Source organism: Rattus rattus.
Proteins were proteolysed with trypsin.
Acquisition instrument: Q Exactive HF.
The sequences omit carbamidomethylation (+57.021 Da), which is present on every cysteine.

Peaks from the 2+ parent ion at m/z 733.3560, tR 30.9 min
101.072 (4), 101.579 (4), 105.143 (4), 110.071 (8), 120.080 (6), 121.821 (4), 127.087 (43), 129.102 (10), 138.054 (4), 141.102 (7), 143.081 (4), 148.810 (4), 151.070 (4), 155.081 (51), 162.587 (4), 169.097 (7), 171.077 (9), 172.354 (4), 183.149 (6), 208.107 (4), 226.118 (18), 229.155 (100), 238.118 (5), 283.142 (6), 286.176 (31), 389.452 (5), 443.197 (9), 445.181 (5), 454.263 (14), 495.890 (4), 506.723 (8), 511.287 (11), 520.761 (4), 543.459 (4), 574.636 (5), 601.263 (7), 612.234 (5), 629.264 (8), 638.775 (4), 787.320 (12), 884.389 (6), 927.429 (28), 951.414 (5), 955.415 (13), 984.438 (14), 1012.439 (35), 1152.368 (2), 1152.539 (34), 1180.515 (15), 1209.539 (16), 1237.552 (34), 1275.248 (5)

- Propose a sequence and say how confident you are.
  1. NGDRGETGPAGPAGPI [99%]

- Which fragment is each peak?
  229.16 -> y2; 286.18 -> y3; 454.26 -> y5; 511.29 -> y6; 443.20 -> b4; 629.26 -> b6; 787.32 -> b8; 884.39 -> b9; 955.42 -> b10; 1012.44 -> b11; 506.72 -> b11++; 1180.52 -> b13; 1237.55 -> b14; 612.23 -> b6-NH3; 601.26 -> a6; 927.43 -> a10; 1152.54 -> a13; 127.09 -> GP-CO internal; 141.10 -> PA-CO internal; 155.08 -> GP internal; 169.10 -> PA internal; 226.12 -> GPA internal

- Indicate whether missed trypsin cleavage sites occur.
  1, after R4.

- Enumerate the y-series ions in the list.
  y2, y3, y5 and y6.

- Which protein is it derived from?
  Collagen alpha-1(I) chain (Col1a1, P02454, Rattus norvegicus), residues 1052 to 1067.

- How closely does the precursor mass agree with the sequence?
  m/z calculated: 733.3551. Resulting error: +1.2 ppm.